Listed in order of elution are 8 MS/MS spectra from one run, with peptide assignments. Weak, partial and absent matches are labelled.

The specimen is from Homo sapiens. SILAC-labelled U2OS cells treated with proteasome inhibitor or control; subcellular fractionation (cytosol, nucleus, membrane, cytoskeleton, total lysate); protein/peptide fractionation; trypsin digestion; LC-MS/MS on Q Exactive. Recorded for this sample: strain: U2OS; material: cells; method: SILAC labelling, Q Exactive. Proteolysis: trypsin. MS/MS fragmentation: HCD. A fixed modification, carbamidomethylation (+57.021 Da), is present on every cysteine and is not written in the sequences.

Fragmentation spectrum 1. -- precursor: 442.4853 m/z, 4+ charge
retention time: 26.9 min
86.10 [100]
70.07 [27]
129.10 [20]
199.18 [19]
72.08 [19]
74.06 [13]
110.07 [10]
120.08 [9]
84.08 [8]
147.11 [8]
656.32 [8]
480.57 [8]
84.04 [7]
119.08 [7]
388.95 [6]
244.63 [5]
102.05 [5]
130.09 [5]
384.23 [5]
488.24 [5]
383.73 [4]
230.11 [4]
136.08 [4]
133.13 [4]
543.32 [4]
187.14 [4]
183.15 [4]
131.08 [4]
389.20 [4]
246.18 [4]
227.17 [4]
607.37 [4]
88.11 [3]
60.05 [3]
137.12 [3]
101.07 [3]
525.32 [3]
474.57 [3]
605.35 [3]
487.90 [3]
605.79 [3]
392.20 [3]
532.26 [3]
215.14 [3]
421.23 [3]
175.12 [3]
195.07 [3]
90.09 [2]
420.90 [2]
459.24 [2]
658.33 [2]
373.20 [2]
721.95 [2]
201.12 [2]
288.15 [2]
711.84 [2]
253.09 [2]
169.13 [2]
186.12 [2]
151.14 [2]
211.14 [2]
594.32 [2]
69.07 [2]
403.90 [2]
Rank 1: LITQTFSHHNQLAQ(deam)K
How sure: long shot
Runners-up: LITQTFSHHN(deam)QLAQK [long shot]; LITQTFSHHNQ(deam)LAQK [long shot]
Source protein: Nuclear migration protein nudC (NUDC, Q9Y266); Species: Homo sapiens
Assignments (top candidate):
60.05 → imm(S)
74.06 → y1²⁺
84.04 → imm(Q-NH3)
84.08 → imm(K-NH3)
86.10 → imm(L/I)
101.07 → imm(Q)
110.07 → imm(H)
120.08 → imm(F)
129.10 → y1-H2O
130.09 → y1-NH3
147.11 → y1
187.14 → internal IT-CO
199.18 → a2
215.14 → internal IT
227.17 → b2
230.11 → internal TQ
480.57 → y12³⁺
532.26 → y9²⁺
605.79 → y10²⁺
656.32 → y11²⁺
711.84 → y12-NH3²⁺

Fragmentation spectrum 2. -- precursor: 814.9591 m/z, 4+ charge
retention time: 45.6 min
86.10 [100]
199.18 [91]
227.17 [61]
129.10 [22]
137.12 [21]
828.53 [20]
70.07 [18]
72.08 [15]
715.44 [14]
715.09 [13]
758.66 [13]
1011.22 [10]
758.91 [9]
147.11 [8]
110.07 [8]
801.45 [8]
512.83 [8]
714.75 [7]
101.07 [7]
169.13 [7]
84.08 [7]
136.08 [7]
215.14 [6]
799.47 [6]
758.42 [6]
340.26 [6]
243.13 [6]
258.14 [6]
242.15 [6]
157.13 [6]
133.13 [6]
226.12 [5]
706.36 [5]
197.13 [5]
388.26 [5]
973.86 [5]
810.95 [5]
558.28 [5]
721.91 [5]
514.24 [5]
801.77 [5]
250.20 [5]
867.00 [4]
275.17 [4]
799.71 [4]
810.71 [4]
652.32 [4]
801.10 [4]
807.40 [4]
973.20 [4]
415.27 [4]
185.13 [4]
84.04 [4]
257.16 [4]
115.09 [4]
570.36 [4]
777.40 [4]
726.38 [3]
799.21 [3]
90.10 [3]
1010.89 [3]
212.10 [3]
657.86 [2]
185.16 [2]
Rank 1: LILEQM(ox)QKDPQALSEHLKNPVIAQKIQK
How sure: very likely
Error: +1.8 ppm; Source protein: Stress-induced-phosphoprotein 1 (STIP1, P31948); Species: Homo sapiens; Residues the ladder does not order: E4-D9, P10-A12, S14-N19, A23-K25
Assignments:
70.07 → imm(P)
72.08 → imm(V)
84.04 → imm(E-H2O)
84.08 → imm(K-NH3)
86.10 → imm(L/I)
101.07 → imm(Q)
110.07 → imm(H)
129.10 → y1-H2O
147.11 → y1
157.13 → internal AL-CO
169.13 → internal PV-CO
185.13 → internal AL
197.13 → internal PV
199.18 → a2
212.10 → internal NP
215.14 → internal LE-CO
226.12 → internal PQ
227.17 → b2
242.15 → internal IQ
243.13 → internal LE
257.16 → y2-H2O
258.14 → y2-NH3
275.17 → y2
340.26 → b3
388.26 → y3
512.83 → y9²⁺
558.28 → b9²⁺
706.36 → b12²⁺
714.75 → y19³⁺
715.09 → y19³⁺ M+1
715.44 → y6
726.38 → b6-H2O
777.40 → b20³⁺
828.53 → y7
867.00 → y15²⁺
973.20 → y25³⁺
1010.89 → y26³⁺
1011.22 → y26³⁺ M+1

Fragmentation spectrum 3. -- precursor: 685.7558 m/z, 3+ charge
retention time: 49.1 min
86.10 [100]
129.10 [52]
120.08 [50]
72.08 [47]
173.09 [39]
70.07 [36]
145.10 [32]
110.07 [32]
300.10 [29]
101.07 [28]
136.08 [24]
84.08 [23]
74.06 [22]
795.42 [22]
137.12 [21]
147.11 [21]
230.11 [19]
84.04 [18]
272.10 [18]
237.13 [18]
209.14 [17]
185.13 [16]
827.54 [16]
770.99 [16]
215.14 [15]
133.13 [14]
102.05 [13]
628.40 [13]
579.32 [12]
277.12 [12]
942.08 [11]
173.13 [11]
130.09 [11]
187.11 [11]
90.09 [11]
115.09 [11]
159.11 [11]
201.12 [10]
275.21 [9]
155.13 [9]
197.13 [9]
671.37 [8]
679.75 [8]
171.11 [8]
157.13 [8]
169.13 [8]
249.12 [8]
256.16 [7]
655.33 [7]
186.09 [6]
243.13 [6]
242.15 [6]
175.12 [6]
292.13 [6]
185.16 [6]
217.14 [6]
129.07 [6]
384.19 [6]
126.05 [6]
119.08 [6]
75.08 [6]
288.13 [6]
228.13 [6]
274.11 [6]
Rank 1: TATQLAVNKIKEIAVTVKK
How sure: very likely
Error: -0.4 ppm; Source protein: T-complex protein 1 subunit eta (CCT7, Q99832); Species: Homo sapiens; Residues the ladder does not order: T1-A2, T3-Q4, A6-V17
Assignments:
72.08 → imm(V)
74.06 → y1²⁺
84.04 → imm(E-H2O)
84.08 → imm(K-NH3)
86.10 → imm(L/I)
101.07 → imm(Q)
102.05 → imm(E)
129.10 → y1-H2O
130.09 → y1-NH3
145.10 → a2
147.11 → y1
173.09 → b2
275.21 → y2
384.19 → b4-H2O
628.40 → y6-NH3
679.75 → prec-H2O³⁺
770.99 → y14²⁺
827.54 → y15²⁺
942.08 → y17²⁺

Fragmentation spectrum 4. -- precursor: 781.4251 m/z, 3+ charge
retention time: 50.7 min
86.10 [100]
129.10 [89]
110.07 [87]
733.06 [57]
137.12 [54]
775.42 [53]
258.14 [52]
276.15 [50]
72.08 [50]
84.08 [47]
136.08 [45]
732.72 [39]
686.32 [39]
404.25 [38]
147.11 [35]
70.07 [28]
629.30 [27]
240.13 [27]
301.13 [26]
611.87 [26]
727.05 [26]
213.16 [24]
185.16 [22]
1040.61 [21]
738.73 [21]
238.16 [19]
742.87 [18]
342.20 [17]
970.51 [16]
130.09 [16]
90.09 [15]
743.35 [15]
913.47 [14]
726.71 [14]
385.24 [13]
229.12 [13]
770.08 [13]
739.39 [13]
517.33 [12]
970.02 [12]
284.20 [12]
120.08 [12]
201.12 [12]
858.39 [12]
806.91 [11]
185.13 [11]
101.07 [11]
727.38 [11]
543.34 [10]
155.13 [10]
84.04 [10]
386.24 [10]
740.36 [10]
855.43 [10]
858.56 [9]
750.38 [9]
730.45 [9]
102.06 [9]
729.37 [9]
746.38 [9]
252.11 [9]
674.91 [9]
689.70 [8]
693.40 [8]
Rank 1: EAMRIGAEVYHNLKNVIKEK
How sure: near certain
Error: -1.8 ppm; Source protein: Alpha-enolase (ENO1, P06733); Species: Homo sapiens; Residues the ladder does not order: E1-A7, E8-V9, N15-V16
Assignments:
72.08 → imm(V)
84.04 → imm(E-H2O)
84.08 → imm(K-NH3)
86.10 → imm(L/I)
102.06 → a1
110.07 → imm(H)
129.10 → y1-H2O
130.09 → y1-NH3
136.08 → imm(Y)
147.11 → y1
185.16 → internal VI-CO
201.12 → internal EV-CO
213.16 → internal VI
229.12 → internal EV
252.11 → internal HN
258.14 → y2-H2O
276.15 → y2
301.13 → internal YH
386.24 → y3-H2O
404.25 → y3
517.33 → y4
543.34 → y9²⁺
611.87 → y10²⁺
629.30 → b11²⁺
686.32 → b12²⁺
693.40 → y11²⁺
729.37 → b7
730.45 → y6
742.87 → b13²⁺
775.42 → prec-H2O³⁺
806.91 → b14²⁺
855.43 → b15-NH3²⁺
858.56 → y7
913.47 → b16²⁺
970.02 → b17²⁺

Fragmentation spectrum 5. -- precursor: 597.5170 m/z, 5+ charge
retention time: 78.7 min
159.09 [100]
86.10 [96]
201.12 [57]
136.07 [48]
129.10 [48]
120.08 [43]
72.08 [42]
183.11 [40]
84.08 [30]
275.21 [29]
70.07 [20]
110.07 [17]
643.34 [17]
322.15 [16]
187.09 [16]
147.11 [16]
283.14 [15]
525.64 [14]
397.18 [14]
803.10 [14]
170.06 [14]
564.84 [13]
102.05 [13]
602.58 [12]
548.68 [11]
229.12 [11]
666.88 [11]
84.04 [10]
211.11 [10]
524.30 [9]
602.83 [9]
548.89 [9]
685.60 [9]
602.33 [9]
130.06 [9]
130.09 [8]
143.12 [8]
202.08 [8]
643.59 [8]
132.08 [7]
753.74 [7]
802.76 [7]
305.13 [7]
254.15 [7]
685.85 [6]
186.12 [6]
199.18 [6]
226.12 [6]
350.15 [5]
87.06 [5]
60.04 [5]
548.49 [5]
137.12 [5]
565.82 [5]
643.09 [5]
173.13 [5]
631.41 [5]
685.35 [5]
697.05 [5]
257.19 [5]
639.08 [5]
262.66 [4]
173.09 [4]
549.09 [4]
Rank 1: EVWYFGLHYVDNKGFPTWLKLDKK
How sure: very likely
Error: +1.8 ppm; Source protein: Ezrin (EZR, P15311); Species: Homo sapiens; Residues the ladder does not order: E1-V2, W3-Y4, G6-L7, H8-D11, N12-K13, G14-F15, P16-L19, K20-D22
Assignments:
70.07 → imm(P)
72.08 → imm(V)
84.04 → imm(E-H2O)
84.08 → imm(K-NH3)
86.10 → imm(L/I)
87.06 → imm(N)
102.05 → a1
110.07 → imm(H)
120.08 → imm(F)
129.10 → y1-H2O
130.09 → y1-NH3
136.07 → imm(Y)
147.11 → y1
159.09 → imm(W)
186.12 → internal KG
201.12 → a2
211.11 → b2-H2O
229.12 → b2
257.19 → y2-H2O
275.21 → y2
322.15 → internal WY-CO
350.15 → internal WY
397.18 → b3-H2O
525.64 → y13³⁺
564.84 → y9²⁺
631.41 → y5
666.88 → y11²⁺
697.05 → y17³⁺
753.74 → y19³⁺
802.76 → y20³⁺
803.10 → y20³⁺ M+1

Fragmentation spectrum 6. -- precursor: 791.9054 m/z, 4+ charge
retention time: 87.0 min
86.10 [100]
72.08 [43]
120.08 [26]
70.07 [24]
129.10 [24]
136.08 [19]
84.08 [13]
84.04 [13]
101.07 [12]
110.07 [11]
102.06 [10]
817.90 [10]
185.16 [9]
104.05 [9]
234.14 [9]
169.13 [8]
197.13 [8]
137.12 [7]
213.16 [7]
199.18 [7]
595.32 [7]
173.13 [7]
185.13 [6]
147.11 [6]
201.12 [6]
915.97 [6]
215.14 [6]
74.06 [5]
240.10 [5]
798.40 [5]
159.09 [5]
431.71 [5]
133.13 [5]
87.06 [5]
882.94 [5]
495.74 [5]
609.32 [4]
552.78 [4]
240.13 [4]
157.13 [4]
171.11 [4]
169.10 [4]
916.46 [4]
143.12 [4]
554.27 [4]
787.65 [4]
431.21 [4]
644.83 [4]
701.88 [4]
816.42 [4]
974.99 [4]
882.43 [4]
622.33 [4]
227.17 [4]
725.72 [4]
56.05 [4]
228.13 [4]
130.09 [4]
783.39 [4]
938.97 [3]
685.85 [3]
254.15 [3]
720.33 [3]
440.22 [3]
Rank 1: (pyro)-QQETHLKQQLALYTEKFEEFQNTLSK
How sure: very likely
Error: +3.1 ppm; Source protein: Alpha-taxilin (TXLNA, P40222); Species: Homo sapiens; Residues the ladder does not order: Q1-Q2, E3-L6, K7-Q9, Y13-E15, K16-L24
Assignments:
74.06 → y1²⁺
84.04 → a1
84.08 → imm(K-NH3)
86.10 → imm(L/I)
87.06 → imm(N)
101.07 → imm(Q)
102.06 → imm(E)
110.07 → imm(H)
120.08 → imm(F)
129.10 → y1-H2O
130.09 → y1-NH3
136.08 → imm(Y)
147.11 → y1
157.13 → internal LA-CO
173.13 → internal LS-CO
185.13 → internal LA
197.13 → internal TL-H2O
201.12 → internal LS
215.14 → internal TL
234.14 → y2
240.10 → b2
552.78 → b9²⁺
609.32 → b10²⁺
644.83 → b11²⁺
685.85 → y11²⁺
720.33 → b6
787.65 → prec-NH3⁴⁺
882.43 → y14²⁺
882.94 → y14²⁺ M+1
938.97 → y15²⁺

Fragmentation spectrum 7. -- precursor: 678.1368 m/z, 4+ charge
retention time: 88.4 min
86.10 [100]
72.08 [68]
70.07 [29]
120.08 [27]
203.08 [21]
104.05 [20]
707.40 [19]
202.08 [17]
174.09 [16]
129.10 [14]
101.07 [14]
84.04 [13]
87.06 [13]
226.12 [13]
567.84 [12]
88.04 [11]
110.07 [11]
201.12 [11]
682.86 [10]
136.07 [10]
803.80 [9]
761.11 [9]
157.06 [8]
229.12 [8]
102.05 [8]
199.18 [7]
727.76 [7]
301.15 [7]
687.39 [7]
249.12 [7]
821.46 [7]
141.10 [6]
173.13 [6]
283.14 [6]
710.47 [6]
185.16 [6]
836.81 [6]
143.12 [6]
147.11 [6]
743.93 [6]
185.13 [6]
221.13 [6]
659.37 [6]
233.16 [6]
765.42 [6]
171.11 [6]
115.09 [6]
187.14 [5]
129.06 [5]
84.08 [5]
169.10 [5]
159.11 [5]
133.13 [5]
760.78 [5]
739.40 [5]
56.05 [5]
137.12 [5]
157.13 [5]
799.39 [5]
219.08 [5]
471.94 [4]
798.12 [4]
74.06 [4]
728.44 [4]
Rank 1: NSVEVALNKLLDPIREKFNTPALK
How sure: very likely
Error: -1.6 ppm; Source protein: Tyrosine--tRNA ligase, cytoplasmic (YARS1, P54577); Species: Homo sapiens; Residues the ladder does not order: N1-S2, A6-L10, L11-D12, P13-L23
Assignments:
70.07 → imm(P)
72.08 → imm(V)
74.06 → y1²⁺
84.04 → imm(E-H2O)
84.08 → imm(K-NH3)
86.10 → imm(L/I)
87.06 → a1
88.04 → imm(D)
102.05 → imm(E)
120.08 → imm(F)
129.10 → y1-H2O
141.10 → internal PA-CO
143.12 → internal VA-CO
147.11 → y1
157.13 → internal AL-CO
169.10 → internal PA
171.11 → internal VA
174.09 → a2
185.13 → internal AL
201.12 → internal VE-CO
202.08 → b2
229.12 → internal VE
283.14 → b3-H2O
301.15 → b3
471.94 → y12³⁺
707.40 → y12²⁺
727.76 → y19³⁺
760.78 → y20³⁺
761.11 → y20³⁺ M+1
803.80 → y21³⁺
821.46 → y14²⁺
836.81 → y22³⁺

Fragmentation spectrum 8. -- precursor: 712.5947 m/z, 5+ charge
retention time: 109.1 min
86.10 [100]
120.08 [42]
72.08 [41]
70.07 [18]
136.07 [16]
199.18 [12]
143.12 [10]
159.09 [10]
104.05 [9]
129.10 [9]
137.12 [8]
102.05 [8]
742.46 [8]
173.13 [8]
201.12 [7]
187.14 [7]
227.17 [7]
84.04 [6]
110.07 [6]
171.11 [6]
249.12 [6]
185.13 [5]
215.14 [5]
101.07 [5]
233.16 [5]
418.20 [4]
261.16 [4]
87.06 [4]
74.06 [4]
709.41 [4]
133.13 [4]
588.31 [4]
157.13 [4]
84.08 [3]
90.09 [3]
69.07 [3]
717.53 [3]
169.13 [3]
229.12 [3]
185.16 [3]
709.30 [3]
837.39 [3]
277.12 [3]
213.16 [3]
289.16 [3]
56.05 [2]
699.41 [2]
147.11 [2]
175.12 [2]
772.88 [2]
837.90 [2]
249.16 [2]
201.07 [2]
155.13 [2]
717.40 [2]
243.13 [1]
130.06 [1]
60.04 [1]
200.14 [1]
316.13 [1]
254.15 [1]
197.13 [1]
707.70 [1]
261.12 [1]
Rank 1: IIWELIKEKLIFPYVELDLHSYDLGIENR
How sure: toss-up
Assignments:
60.04 → imm(S)
70.07 → imm(P)
72.08 → imm(V)
84.04 → imm(E-H2O)
84.08 → imm(K-NH3)
86.10 → imm(L/I)
87.06 → imm(N)
102.05 → imm(E)
110.07 → imm(H)
120.08 → imm(F)
136.07 → imm(Y)
143.12 → internal LG-CO
159.09 → imm(W)
171.11 → internal LG
175.12 → y1
199.18 → a2
201.12 → internal VE-CO
215.14 → internal EL-CO
227.17 → b2
229.12 → internal VE
233.16 → internal IF-CO
243.13 → internal EL
261.12 → internal PY
261.16 → internal IF
289.16 → y2
316.13 → internal WE
418.20 → y3
588.31 → y5
772.88 → y13²⁺